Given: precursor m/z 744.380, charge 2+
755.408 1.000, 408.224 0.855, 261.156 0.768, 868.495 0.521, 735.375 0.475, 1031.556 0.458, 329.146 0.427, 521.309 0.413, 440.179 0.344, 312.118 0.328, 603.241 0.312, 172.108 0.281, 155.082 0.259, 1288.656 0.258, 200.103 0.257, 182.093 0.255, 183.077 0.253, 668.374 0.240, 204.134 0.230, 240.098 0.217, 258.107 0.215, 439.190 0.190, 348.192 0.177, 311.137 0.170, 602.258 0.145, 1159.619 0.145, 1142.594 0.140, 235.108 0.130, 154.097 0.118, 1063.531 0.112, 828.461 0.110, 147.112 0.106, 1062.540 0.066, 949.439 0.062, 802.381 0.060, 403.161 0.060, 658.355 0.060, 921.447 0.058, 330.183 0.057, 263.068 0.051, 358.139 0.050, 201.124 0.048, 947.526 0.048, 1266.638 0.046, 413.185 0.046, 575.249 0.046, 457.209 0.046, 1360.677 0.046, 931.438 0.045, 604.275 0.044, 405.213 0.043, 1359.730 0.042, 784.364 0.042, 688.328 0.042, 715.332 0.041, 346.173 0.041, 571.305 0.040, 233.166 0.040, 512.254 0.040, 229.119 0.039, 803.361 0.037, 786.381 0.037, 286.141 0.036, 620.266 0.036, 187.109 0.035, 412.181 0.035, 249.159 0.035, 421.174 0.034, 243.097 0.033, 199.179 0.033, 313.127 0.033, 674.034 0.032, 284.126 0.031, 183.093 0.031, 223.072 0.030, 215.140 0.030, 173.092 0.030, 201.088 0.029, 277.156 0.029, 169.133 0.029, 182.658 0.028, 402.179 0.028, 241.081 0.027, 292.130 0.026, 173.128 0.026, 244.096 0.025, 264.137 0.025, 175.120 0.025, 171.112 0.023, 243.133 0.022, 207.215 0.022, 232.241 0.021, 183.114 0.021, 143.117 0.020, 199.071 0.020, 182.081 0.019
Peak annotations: 147.112 y1, 204.134 y2, 261.156 y3, 408.224 y4, 521.309 y5, 668.374 y6, 755.408 y7, 868.495 y8, 1031.556 y9, 1159.619 y10, 1288.656 y11, 200.103 b2, 329.146 b3, 457.209 b4, 620.266 b5, 187.109 y2-NH3, 1142.594 y10-NH3, 571.305 y10-H2O++, 182.093 b2-H2O, 183.077 b2-NH3, 311.137 b3-H2O, 312.118 b3-NH3, 439.190 b4-H2O, 440.179 b4-NH3, 602.258 b5-H2O, 603.241 b5-NH3, 802.381 b7-H2O, 803.361 b7-NH3, 949.439 b8-H2O, 172.108 a2, 735.375 precursor-H2O++, 173.092 internal AE-CO, 173.128 internal IS-CO, 183.114 internal IS-H2O, 201.088 internal AE, 201.124 internal IS, 235.108 internal SF, 240.098 internal EQ-H2O, 249.159 internal YI-CO, 258.107 internal EQ, 277.156 internal YI, 292.130 internal QY, 330.183 internal ISF-H2O, 348.192 internal ISF, 403.161 internal EQY-H2O, 405.213 internal QYI, 421.174 internal EQY
Plausible peptides: {"QAEQYISFLFGGK": "very strong"}
Modified residues: none
Elemental formula: C70H102N16O20
Monoisotopic mass: 1486.7456 Da
Bonds covered: 11 of 12
Protein: Acetyl-CoA carboxylase biotin carboxyl carrier protein subunit (AZI86_06350, A0A150WQA4)
Protein positions: 46-58
Protein's organism: Bdellovibrio bacteriovorus
Observed mass: 1486.745 Da

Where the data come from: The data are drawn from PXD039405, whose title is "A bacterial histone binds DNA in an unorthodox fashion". Sample conditions: organism: Bdellovibrio bacteriovorus; material: cells; extract: whole cell extract; method: Q Exactive, HCD, 120 min gradient. Proteolysis was carried out with trypsin. Fragmentation mode: HCD.